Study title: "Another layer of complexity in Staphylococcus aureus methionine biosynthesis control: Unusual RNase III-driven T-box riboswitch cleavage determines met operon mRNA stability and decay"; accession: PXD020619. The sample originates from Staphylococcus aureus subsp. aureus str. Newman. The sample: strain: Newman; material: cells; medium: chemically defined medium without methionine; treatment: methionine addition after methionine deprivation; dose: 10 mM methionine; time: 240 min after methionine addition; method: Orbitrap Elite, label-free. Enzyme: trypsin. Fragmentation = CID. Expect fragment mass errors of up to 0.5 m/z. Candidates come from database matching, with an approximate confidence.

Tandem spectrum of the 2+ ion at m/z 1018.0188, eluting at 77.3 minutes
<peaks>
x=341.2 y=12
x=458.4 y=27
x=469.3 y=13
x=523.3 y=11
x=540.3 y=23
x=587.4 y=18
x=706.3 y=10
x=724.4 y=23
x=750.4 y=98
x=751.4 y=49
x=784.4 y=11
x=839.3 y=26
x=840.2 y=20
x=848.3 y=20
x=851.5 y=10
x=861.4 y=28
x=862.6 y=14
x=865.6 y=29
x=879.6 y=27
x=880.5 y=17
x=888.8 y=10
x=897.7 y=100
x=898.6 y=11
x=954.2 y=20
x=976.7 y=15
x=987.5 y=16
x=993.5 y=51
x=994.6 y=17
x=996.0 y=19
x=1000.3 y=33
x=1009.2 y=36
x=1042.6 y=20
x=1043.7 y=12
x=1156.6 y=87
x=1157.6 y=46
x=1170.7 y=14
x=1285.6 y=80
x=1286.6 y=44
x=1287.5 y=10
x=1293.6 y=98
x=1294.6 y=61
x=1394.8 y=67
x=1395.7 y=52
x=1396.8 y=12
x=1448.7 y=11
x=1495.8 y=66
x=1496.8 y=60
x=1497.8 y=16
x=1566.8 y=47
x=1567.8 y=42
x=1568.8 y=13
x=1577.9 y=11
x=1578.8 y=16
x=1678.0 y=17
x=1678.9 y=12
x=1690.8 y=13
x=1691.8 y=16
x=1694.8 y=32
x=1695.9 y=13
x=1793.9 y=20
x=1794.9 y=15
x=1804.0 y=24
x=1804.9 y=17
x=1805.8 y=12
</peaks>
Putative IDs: {"(cam)-AIVQATTHYQDYELIGR": "80%", "something unlisted": "20%"}
Precursor neutral mass: 2034.023 Da
Interpreted peaks:
- 458.4: y4
- 587.4: y5
- 750.4: y6
- 865.6: y7
- 993.5: y8
- 1156.6: y9
- 1293.6: y10
- 1394.8: y11
- 1495.8: y12
- 1566.8: y13
- 1694.8: y14
- 1793.9: y15
- 897.7: y15++
- 954.2: y16++
- 341.2: b3
- 469.3: b4
- 540.3: b5
- 879.6: b8
- 1042.6: b9
- 1170.7: b10
- 1285.6: b11
- 1448.7: b12
- 1577.9: b13
- 1690.8: b14
- 1804.0: b15
- 523.3: b5-NH3
- 724.4: b7-H2O
- 861.4: b8-H2O
- 851.5: a8
- 1009.2: prec-H2O++
- 751.4: y6 M+1
- 862.6: b8-H2O M+1
- 880.5: b8 M+1
- 994.6: y8 M+1
- 1043.7: b9 M+1
- 1157.6: y9 M+1
- 1286.6: b11 M+1
- 1294.6: y10 M+1
- 1395.7: y11 M+1
- 1496.8: y12 M+1
- 1567.8: y13 M+1
- 1691.8: b14 M+1
- 1695.9: y14 M+1
- 1794.9: y15 M+1
- 1804.9: b15 M+1